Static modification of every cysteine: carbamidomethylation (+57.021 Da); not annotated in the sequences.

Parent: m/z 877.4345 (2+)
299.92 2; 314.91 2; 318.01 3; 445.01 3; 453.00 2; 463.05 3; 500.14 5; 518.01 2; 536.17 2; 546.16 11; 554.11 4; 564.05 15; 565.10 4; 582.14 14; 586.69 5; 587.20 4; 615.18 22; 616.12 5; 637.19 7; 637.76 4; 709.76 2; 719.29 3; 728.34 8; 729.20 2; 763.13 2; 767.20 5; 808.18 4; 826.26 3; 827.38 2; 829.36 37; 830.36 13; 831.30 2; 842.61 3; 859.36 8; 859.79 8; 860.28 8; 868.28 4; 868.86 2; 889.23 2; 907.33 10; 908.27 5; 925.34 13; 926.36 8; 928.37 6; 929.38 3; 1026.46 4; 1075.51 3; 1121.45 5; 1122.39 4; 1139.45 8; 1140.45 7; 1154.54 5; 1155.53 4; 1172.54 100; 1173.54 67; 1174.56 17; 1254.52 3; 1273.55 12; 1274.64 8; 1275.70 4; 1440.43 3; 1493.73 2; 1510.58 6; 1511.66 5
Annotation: {"b3": 318.01, "b4-H2O": 463.05, "a5": 554.11, "b5-H2O": 564.05, "b5": 582.14, "y11++": 586.69, "y6": 615.18, "y6 isotope": 616.12, "y7": 728.34, "y7 isotope": 729.20, "b7-H2O": 808.18, "b7": 826.26, "y8": 829.36, "y8 isotope": 830.36, "b8-H2O": 907.33, "b8-H2O isotope": 908.27, "b8": 925.34, "b8 isotope": 926.36, "y9": 928.37, "y9 isotope": 929.38, "b9": 1026.46, "y10": 1075.51, "b10-H2O": 1121.45, "b10-H2O isotope": 1122.39, "b10": 1139.45, "y11-H2O": 1154.54, "y11": 1172.54, "y11 isotope": 1173.54, "y12": 1273.55, "y12 isotope": 1274.64, "b14": 1510.58, "b14 isotope": 1511.66}
Assignment: TTDYTPFVTLNGEAPK
Confidence: 0.99
Chemical formula: C79H120N18O27 | Calculated mass: 1752.8570 Da | Share of listed intensity explained: 74% | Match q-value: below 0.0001 | Neutral mass: 1752.854 Da | Order taken from the database: T1-D3, N11-A14, P15-K16

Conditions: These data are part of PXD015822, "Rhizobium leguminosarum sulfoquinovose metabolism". The analysed material came from Rhizobium cf. leguminosarum. Conditions of this sample: material: whole cell lysate; treatment: sulfoquinovose. The proteins underwent trypsin digestion. Note that the data were acquired on LTQ Orbitrap Elite with CID fragmentation. Fragment tolerance: 0.5 m/z.